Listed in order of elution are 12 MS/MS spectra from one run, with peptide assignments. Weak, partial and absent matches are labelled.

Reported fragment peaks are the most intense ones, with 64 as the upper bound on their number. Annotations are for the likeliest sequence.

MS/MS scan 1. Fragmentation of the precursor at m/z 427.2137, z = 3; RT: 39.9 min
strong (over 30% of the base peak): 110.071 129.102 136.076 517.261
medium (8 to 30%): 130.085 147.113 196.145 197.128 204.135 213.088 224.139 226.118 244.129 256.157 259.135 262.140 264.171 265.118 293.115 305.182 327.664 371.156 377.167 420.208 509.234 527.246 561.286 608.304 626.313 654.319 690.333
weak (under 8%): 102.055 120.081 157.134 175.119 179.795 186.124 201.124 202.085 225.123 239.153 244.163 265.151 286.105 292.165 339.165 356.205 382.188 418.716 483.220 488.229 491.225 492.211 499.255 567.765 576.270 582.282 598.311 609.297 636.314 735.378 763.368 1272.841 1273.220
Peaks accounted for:
* 147.113 = y1 +K
* 204.135 = y2 +G
* 305.182 = y3 +T
* 420.208 = y4 +D
* 517.261 = y5 +P
* 259.135 = y5^2
* 654.319 = y6 +H
* 327.664 = y6^2
* 418.716 = y8^2 +T[Dehydrated]V
* 527.246 = b5
* 626.313 = b6 +V
* 763.368 = b7 +H
* 382.188 = b7^2
* 488.229 = b9^2 +PD
* 129.102 = y1-H2O
* 130.085 = y1-NH3
* 186.124 = y2-H2O
* 499.255 = y5-H2O
* 636.314 = y6-H2O
* 735.378 = y7-H2O
* 224.139 = b2-H2O
* 225.123 = b2-NH3
* 339.165 = b3-H2O
* 509.234 = b5-H2O
* 608.304 = b6-H2O
* 213.088 = int. PD
* 286.105 = int. DST[Dehydrated]
* 371.156 = int. PDTG
* 110.071 = imm(H)
Candidate peptides:
1. QLDST[Dehydrated]VHPDTGK 65%
2. QLD[Dehydrated]STVHPDTGK 10%
3. QLDS[Dehydrated]TVHPDTGK 5%
4. other 20%
Observed mass: 1278.619 Da

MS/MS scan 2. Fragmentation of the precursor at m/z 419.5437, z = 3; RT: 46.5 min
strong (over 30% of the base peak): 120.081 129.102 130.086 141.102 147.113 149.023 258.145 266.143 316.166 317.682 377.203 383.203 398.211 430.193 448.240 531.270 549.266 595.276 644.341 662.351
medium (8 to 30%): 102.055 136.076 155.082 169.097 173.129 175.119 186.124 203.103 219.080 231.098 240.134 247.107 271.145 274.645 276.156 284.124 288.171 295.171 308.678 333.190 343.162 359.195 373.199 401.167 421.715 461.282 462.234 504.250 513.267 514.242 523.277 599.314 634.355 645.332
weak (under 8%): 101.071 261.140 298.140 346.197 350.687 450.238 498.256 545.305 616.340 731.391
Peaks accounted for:
* 147.113 = y1 +K
* 276.156 = y2 +E
* 377.203 = y3 +T
* 448.240 = y4 +A
* 595.276 = y5 +M[Oxidation]
* 298.140 = y5^2
* 333.190 = b2 +FK[Carbamidomethyl]
* 462.234 = b3 +E
* 549.266 = b4 +S
* 662.351 = b5 +L
* 129.102 = y1-H2O
* 130.086 = y1-NH3
* 258.145 = y2-H2O
* 359.195 = y3-H2O
* 266.143 = y5-CH4SO^2
* 731.391 = y7-CH4SO
* 316.166 = b2-NH3
* 644.341 = b5-H2O
* 634.355 = a5
* 398.211 = p-CH4SO^3
* 203.103 = int. TE-CO
* 219.080 = int. M[Oxidation]A
* 231.098 = int. TE
* 102.055 = imm(E)
* 120.081 = imm(F)
Candidate peptides:
1. FK[Carbamidomethyl]ESLM[Oxidation]ATEK 55%
2. [Carbamidomethyl]-FKESLM[Oxidation]ATEK 15%
3. other 30%
Observed mass: 1255.609 Da

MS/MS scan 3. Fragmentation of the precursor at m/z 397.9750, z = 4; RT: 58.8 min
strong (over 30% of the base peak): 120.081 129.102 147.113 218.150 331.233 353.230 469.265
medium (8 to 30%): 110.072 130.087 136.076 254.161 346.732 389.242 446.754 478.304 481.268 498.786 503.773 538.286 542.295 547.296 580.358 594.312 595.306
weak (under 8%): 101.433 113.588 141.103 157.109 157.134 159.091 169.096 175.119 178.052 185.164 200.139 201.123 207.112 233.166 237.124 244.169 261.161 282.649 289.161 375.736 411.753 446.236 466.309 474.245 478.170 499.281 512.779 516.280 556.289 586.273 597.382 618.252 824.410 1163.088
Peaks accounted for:
* 147.113 = y1 +K
* 218.150 = y2 +A
* 331.233 = y3 +I
* 478.304 = y4 +F
* 824.410 = y8
* 254.161 = b2 +RP
* 353.230 = b3 +V
* 466.309 = b4 +L
* 580.358 = b5 +N
* 411.753 = b7^2 +K[Carbamidomethyl]G
* 469.265 = b8^2 +D
* 512.779 = b9^2 +S
* 556.289 = b10^2 +S
* 129.102 = y1-H2O
* 130.087 = y1-NH3
* 200.139 = y2-H2O
* 201.123 = y2-NH3
* 503.773 = b9-H2O^2
* 547.296 = b10-H2O^2
* 233.166 = int. FI-CO
* 261.161 = int. FI
* 120.081 = imm(F)
Candidate peptides:
1. RPVLNK[Carbamidomethyl]GDSSFIAK 75%
2. other 25%
Observed mass: 1587.871 Da

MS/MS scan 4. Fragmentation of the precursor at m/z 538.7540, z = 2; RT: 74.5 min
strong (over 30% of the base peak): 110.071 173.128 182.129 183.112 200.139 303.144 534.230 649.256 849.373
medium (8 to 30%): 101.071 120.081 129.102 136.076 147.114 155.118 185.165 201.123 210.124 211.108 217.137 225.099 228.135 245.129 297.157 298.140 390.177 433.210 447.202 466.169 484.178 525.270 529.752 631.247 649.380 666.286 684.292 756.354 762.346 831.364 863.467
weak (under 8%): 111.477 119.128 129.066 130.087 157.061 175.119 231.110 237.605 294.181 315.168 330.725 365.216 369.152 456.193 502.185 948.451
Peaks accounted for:
* 147.114 = y1 +K
* 762.346 = y6
* 849.373 = y7 +S
* 948.451 = y8 +V
* 228.135 = b2 +QV
* 315.168 = b3 +S
* 129.102 = y1-H2O
* 130.087 = y1-NH3
* 831.364 = y7-H2O
* 210.124 = b2-H2O
* 211.108 = b2-NH3
* 297.157 = b3-H2O
* 298.140 = b3-NH3
* 101.071 = a1
* 200.139 = a2
* 529.752 = p-H2O^2
* 110.071 = imm(H)
* 136.076 = imm(Y)
Candidate peptides:
1. QVSAYQ[Deamidated]HDK 95%
Mods: deamidation on Q6 | Observed mass: 1075.493 Da

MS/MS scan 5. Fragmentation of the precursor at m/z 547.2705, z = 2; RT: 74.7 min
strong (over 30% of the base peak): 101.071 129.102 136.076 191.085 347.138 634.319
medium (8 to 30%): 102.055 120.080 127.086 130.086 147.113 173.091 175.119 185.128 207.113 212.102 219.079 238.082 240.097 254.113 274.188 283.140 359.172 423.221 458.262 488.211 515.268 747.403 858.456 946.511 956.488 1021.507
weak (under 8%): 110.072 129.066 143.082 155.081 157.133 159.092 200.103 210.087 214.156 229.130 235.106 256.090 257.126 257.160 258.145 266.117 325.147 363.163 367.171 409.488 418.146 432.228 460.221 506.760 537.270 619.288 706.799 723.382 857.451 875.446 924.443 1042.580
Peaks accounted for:
* 147.113 = y1 +K
* 423.221 = y3 +FQ[Deamidated]
* 537.270 = y4 +N
* 634.319 = y5 +P
* 747.403 = y6 +I
* 219.079 = b2 +M[Oxidation]A
* 347.138 = b3 +Q
* 460.221 = b4 +I
* 129.102 = y1-H2O
* 130.086 = y1-NH3
* 258.145 = y2-H2O
* 155.081 = b2-CH4SO
* 283.140 = b3-CH4SO
* 191.085 = a2
* 432.228 = a4
* 515.268 = p-CH4SO^2
* 359.172 = int. PNF
* 488.211 = int. PNFQ[Deamidated]
* 101.071 = imm(Q)
* 120.080 = imm(F)
Candidate peptides:
1. M[Oxidation]AQIPNFQ[Deamidated]K 60%
2. M[Oxidation]AQIPN[Deamidated]FQK 30%
Observed mass: 1092.526 Da

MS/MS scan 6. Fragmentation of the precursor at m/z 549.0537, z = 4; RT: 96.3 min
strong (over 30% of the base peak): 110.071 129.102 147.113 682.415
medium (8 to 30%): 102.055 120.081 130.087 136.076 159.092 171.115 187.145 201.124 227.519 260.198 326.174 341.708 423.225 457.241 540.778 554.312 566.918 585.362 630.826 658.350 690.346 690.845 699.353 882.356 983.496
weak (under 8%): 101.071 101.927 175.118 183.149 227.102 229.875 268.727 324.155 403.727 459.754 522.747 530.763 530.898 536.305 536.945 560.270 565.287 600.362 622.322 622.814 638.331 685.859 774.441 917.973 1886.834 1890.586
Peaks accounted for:
* 147.113 = y1 +K
* 260.198 = y2 +L
* 585.362 = y5 +PEV
* 682.415 = y6 +P
* 341.708 = y6^2
* 129.102 = b2^2 +KK
* 530.763 = b8^2
* 630.826 = b10^2 +LS
* 699.353 = b11^2 +H
* 130.087 = y1-NH3
* 690.346 = b11-H2O^2
* 690.845 = b11-NH3^2
* 201.124 = int. LS
* 227.102 = int. PE
* 324.155 = int. PPE
* 326.174 = int. PEV
* 423.225 = int. PPEV
* 101.071 = imm(Q)
* 102.055 = imm(E)
* 110.071 = imm(H)
* 136.076 = imm(Y)
Candidate peptides:
1. KKDHM[Oxidation]YLQLSHLPPEVLK at M+1 85%
2. other 15%
Mods: oxidation on M5 | Observed mass: 2192.186 Da (M+1 peak)

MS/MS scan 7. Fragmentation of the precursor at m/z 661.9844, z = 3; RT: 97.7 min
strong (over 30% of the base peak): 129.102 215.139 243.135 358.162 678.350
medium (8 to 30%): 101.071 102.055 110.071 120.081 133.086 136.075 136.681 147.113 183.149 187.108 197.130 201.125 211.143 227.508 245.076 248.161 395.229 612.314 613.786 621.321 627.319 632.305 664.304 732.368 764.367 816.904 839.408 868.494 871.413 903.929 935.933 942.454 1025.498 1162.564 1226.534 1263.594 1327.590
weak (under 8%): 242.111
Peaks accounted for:
* 147.113 = y1 +K
* 248.161 = y2 +T
* 395.229 = y3 +F
* 621.321 = y5 +PE
* 678.350 = y6 +G
* 613.786 = y10^2
* 1327.590 = y11 +T
* 664.304 = y11^2
* 764.367 = y13^2 +SI
* 871.413 = y15^2 +DV
* 935.933 = y16^2 +E
* 243.135 = b2 +LE
* 358.162 = b3 +D
* 129.102 = y1-H2O
* 1162.564 = y10-CH4SO
* 632.305 = y11-CH4SO^2
* 732.368 = y13-CH4SO^2
* 839.408 = y15-CH4SO^2
* 903.929 = y16-CH4SO^2
* 215.139 = a2
* 187.108 = int. VS
* 201.125 = int. SI
* 245.076 = int. ED
* 102.055 = imm(E)
* 110.071 = imm(H)
* 120.081 = imm(F)
Candidate peptides:
1. LEDVSITH[Oxidation]M[Oxidation]TFGPEFTK 40%
2. other 60%
Observed mass: 1982.931 Da

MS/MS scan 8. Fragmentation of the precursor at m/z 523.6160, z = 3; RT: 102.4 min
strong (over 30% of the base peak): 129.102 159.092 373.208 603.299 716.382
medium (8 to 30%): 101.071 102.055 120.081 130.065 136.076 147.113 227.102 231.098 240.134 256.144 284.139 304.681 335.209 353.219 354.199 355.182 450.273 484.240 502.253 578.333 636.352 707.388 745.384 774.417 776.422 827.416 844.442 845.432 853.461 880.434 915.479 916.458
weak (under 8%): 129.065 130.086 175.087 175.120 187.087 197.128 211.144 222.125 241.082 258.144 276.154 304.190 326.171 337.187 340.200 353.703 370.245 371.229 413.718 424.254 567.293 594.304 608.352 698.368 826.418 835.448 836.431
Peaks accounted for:
* 147.113 = y1 +K
* 276.154 = y2 +E
* 373.208 = y3 +P
* 502.253 = y4 +E
* 603.299 = y5 +T
* 716.382 = y6 +L
* 844.442 = y7 +Q
* 915.479 = y8 +A
* 258.144 = b2 +Q[Deamidated]K
* 371.229 = b3 +L
* 853.461 = b7
* 129.102 = y1-H2O
* 130.086 = y1-NH3
* 484.240 = y4-H2O
* 698.368 = y6-H2O
* 827.416 = y7-NH3
* 413.718 = y7-H2O^2
* 240.134 = b2-H2O
* 353.219 = b3-H2O
* 354.199 = b3-NH3
* 450.273 = b4-H2O
* 636.352 = b5-H2O
* 707.388 = b6-H2O
* 835.448 = b7-H2O
* 836.431 = b7-NH3
* 102.055 = a1
* 211.144 = int. LP
* 227.102 = int. EP
* 231.098 = int. TE
* 256.144 = int. PW-CO
* 284.139 = int. PW
* 101.071 = imm(Q)
* 159.092 = imm(W)
Candidate peptides:
1. Q[Deamidated]KLPWAQLTEPEK 95%
Mods: deamidation on Q1 | Observed mass: 1567.826 Da

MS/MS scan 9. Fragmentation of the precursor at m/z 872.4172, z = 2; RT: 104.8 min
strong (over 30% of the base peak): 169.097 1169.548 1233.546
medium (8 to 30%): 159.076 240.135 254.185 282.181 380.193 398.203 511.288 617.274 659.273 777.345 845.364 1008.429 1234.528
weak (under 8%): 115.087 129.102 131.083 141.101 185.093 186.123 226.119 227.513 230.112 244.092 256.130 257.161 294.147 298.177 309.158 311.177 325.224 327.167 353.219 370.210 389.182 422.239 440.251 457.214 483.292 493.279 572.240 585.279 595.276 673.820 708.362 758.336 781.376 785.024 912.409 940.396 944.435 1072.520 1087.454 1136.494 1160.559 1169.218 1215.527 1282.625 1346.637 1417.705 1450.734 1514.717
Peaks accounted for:
* 294.147 = y2 +M[Oxidation]K
* 457.214 = y3 +Y
* 572.240 = y4 +D
* 659.273 = y5 +S
* 758.336 = y6 +V
* 845.364 = y7 +S
* 1008.429 = y8 +Y
* 1136.494 = y9 +Q
* 1233.546 = y10 +P
* 617.274 = y10^2
* 1346.637 = y11 +I
* 673.820 = y11^2
* 1514.717 = y13 +PA
* 159.076 = b2 +SA
* 230.112 = b3 +A
* 327.167 = b4 +P
* 398.203 = b5 +A
* 511.288 = b6 +I
* 129.102 = y1-H2O
* 595.276 = y5-CH4SO
* 781.376 = y7-CH4SO
* 944.435 = y8-CH4SO
* 1169.548 = y10-CH4SO
* 1215.527 = y10-H2O
* 585.279 = y10-CH4SO^2
* 1282.625 = y11-CH4SO
* 309.158 = b4-H2O
* 380.193 = b5-H2O
* 493.279 = b6-H2O
* 131.083 = a2
* 370.210 = a5
* 483.292 = a6
* 141.101 = int. AP-CO
* 169.097 = int. AP
* 226.119 = int. PQ
* 240.135 = int. AAP
* 282.181 = int. PAI
* 353.219 = int. APAI
* 389.182 = int. PQY
Candidate peptides:
1. SAAPAIPQYSVSDYM[Oxidation]K 99%
Mods: oxidation on M15 | Observed mass: 1742.820 Da | Specificity: one end was not made by the enzyme

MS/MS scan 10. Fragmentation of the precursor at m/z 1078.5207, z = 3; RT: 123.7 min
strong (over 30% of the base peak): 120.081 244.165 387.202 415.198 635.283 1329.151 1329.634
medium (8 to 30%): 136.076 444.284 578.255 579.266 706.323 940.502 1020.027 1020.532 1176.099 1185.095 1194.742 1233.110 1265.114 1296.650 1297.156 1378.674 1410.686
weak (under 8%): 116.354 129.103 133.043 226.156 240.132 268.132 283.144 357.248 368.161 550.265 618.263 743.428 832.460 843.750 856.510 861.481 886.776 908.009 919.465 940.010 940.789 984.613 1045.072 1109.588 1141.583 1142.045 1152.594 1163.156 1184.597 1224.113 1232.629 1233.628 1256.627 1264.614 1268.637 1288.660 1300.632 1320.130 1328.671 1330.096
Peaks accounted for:
* 244.165 = y2 +PK
* 357.248 = y3 +L
* 444.284 = y4 +S
* 743.428 = y7 +EAV
* 856.510 = y8 +I
* 984.613 = y9 +K
* 1194.742 = y11 +PI
* 832.460 = y15^2
* 940.010 = y18^2 +GTG
* 1020.027 = y19^2 +C[Carbamidomethyl]
* 1184.597 = y22^2 +SEL
* 1264.614 = y23^2 +C[Carbamidomethyl]
* 1328.671 = y25^2 +GA
* 268.132 = b3 +[Glu->pyro-Glu]-EGV
* 415.198 = b4 +F
* 578.255 = b5 +Y
* 635.283 = b6 +G
* 706.323 = b7 +A
* 129.103 = y1-H2O
* 226.156 = y2-H2O
* 908.009 = y18-CH4SO^2
* 1176.099 = y22-NH3^2
* 1296.650 = y25-CH4SO^2
* 1320.130 = y25-NH3^2
* 240.132 = a3
* 387.202 = a4
* 550.265 = a5
* 368.161 = int. FYG
* 120.081 = imm(F)
* 133.043 = imm(C(cam))
* 136.076 = imm(Y)
* 1020.532 = y19^2 iso1
* 1297.156 = y25-CH4SO^2 iso1
Candidate peptides:
1. [Glu->pyro-Glu]-EGVFYGAC[Carbamidomethyl]SELC[Carbamidomethyl]GTGHANM[Oxidation]PIKIEAVSLPK 70%
2. other 30%
Observed mass: 3232.540 Da

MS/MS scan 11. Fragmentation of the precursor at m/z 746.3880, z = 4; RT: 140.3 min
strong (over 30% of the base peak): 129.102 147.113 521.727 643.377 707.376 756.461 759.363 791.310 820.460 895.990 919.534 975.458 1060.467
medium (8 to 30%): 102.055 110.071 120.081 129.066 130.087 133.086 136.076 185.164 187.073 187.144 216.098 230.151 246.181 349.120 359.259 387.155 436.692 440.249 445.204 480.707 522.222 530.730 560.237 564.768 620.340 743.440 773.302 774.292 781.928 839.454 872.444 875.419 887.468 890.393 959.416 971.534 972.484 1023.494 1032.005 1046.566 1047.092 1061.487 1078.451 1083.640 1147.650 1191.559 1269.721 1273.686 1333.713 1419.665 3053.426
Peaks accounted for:
* 147.113 = y1 +K
* 246.181 = y2 +V
* 359.259 = y3 +L
* 620.340 = y5 +NM[Oxidation]
* 707.376 = y6 +S
* 820.460 = y7 +L
* 919.534 = y8 +V
* 1147.650 = y10 +DI
* 1333.713 = y11 +W
* 781.928 = y13^2 +TK
* 839.454 = y14^2 +D
* 895.990 = y15^2 +L
* 1046.566 = y18^2 +STI
* 445.204 = b4
* 560.237 = b5 +N[Deamidated]
* 791.310 = b8 +GSS
* 890.393 = b9 +V
* 1078.451 = b11 +ST
* 1191.559 = b12 +I
* 1419.665 = b14 +LD
* 975.458 = b18^2
* 1032.005 = b19^2 +I
* 129.102 = y1-H2O
* 130.087 = y1-NH3
* 643.377 = y6-CH4SO
* 756.461 = y7-CH4SO
* 1083.640 = y10-CH4SO
* 1269.721 = y11-CH4SO
* 887.468 = y15-NH3^2
* 773.302 = b8-H2O
* 774.292 = b8-NH3
* 387.155 = b8-H2O^2
* 436.692 = b9-H2O^2
* 959.416 = b10-H2O
* 480.707 = b10-NH3^2
* 1060.467 = b11-H2O
* 530.730 = b11-H2O^2
* 1023.494 = b19-NH3^2
* 230.151 = int. TK
* 349.120 = int. SNM[Oxidation]
Candidate peptides:
1. DSNKN[Deamidated]GSSVSTILDTKWDIVLSNM[Oxidation]LVK at M+1 90%
Mods: deamidation on N5 and oxidation on M24 | Observed mass: 2981.523 Da (M+1 peak)

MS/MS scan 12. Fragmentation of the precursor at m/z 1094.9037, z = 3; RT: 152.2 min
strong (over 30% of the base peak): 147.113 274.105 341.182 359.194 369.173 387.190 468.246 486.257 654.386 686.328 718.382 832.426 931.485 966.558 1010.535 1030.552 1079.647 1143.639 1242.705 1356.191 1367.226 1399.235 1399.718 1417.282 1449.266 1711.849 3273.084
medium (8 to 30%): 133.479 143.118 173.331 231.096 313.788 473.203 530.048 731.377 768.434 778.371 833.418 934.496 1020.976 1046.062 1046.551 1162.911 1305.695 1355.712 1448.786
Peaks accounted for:
* 147.113 = y1 +K
* 718.382 = y6
* 832.426 = y7 +N
* 931.485 = y8 +V
* 1030.552 = y9 +V
* 1143.639 = y10 +L
* 1242.705 = y11 +V
* 1010.535 = y20^2
* 1046.062 = y21^2 +A
* 1355.712 = y27^2
* 1399.235 = y28^2 +S
* 1448.786 = y29^2 +V
* 274.105 = b3 +ESG
* 387.190 = b4 +I
* 486.257 = b5 +V
* 654.386 = y6-CH4SO
* 966.558 = y9-CH4SO
* 1079.647 = y10-CH4SO
* 1367.226 = y28-CH4SO^2
* 369.173 = b4-H2O
* 468.246 = b5-H2O
* 359.194 = a4
Candidate peptides:
1. ESGIVSTGNTFVAGVGAGITEAVLVVNPM[Oxidation]EVVK with a sodium ion in place of a proton (+21.982 Da); the site is not settled 40%
2. other 60%
Observed mass: 3281.689 Da

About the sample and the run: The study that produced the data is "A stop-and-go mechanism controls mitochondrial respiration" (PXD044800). Organism: Saccharomyces cerevisiae. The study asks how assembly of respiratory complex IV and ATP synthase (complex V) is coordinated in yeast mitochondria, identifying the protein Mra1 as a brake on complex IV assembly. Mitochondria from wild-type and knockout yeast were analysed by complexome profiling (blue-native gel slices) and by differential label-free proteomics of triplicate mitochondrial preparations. Recorded for this sample: material: mitochondria. The proteins were cleaved with trypsin. The instrument used was Orbitrap Exploris 480.